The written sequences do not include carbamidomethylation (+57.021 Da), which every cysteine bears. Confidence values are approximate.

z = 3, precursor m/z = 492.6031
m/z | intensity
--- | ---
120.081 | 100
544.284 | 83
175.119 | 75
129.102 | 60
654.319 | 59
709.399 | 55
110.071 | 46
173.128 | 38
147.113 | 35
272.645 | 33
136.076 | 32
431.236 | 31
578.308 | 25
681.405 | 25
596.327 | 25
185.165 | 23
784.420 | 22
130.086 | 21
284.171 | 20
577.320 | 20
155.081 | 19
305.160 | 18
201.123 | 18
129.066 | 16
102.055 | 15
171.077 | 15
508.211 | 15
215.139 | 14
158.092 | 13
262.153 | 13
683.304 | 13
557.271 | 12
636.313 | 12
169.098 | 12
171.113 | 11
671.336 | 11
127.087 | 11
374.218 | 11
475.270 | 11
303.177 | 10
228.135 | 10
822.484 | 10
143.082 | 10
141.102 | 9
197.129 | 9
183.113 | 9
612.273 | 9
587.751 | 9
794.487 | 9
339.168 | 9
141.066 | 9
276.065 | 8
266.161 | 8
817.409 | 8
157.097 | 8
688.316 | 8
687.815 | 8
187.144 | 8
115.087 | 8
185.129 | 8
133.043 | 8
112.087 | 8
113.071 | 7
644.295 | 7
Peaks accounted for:
* 147.11 = y1
* 284.17 = y2
* 557.27 = y5
* 654.32 = y6
* 709.40 = b7
* 822.48 = b8
* 129.10 = y1-H2O
* 130.09 = y1-NH3
* 266.16 = y2-H2O
* 636.31 = y6-H2O
* 578.31 = b6-H2O
* 681.41 = a7
* 794.49 = a8
* 508.21 = internal-PASDH
* 110.07 = imm H
* 112.09 = imm R-NH3
Top candidate: RAPSPSLLPASDHK
Estimated probability: 0.90
Other possibilities: nothing close
Modified residues: none
Chemical formula: C64H106N20O20
Monoisotopic mass: 1474.7892 Da
Precursor error: -1.2 ppm
Share of listed intensity explained: 32%
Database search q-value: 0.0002
Protein match: SH3 and multiple ankyrin repeat domains protein 1 (Shank1, D3YZU1)
Protein positions: 2003-2016
Taxon: Mus musculus
Order taken from the database: R1-L7, A10-D12

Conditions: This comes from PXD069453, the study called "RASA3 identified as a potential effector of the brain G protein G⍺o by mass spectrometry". Species sampled: Mus musculus. The proteins underwent trypsin digestion. The measurements used Q Exactive Plus as the mass spectrometer and HCD for fragmentation.